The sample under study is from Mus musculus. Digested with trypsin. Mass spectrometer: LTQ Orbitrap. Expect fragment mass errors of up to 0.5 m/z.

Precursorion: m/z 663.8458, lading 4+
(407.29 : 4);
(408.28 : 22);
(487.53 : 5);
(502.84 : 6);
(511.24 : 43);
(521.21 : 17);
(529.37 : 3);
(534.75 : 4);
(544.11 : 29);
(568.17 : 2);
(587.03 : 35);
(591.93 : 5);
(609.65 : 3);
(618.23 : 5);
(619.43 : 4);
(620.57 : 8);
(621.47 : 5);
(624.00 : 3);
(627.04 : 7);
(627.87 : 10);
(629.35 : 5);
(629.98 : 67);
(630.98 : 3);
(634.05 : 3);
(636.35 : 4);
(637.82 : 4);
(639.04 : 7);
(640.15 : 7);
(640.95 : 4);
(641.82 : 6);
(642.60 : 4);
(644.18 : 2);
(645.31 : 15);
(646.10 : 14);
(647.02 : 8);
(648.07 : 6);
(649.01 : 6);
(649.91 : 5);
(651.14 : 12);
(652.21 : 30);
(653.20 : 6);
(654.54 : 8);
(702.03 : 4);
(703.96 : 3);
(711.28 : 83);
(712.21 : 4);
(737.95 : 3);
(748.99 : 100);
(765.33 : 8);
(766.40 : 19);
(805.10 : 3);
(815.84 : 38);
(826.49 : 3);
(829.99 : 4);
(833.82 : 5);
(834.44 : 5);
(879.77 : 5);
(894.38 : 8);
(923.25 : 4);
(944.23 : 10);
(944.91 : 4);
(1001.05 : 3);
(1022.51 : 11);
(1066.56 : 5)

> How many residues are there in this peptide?
The peptide has 26 residues.

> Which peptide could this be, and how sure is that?
- GR(+6)PAPGFHHGDGPGNAVQEIMIPASK(+6) (prob. 99%)

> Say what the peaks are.
y4	408.28
y5	521.21
y6	652.21
y7	765.33
y8	894.38
y9	1022.51
b13(2+)	645.31
b16(2+)	766.40
b17(2+)	815.84
b17(3+)	544.11
b18(3+)	587.03
b19(2+)	944.23
b19(3+)	629.98
b21(3+)	711.28
b22(3+)	748.99
b16(3+) or b10(2+)	511.24
y6 M+1	653.20

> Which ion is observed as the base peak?
What appears at m/z 748.99 is b22(3+), namely the first 22 residues (GRPAPGFHHGDGPGNAVQEIMI), charge 3+.

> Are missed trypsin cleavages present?
None.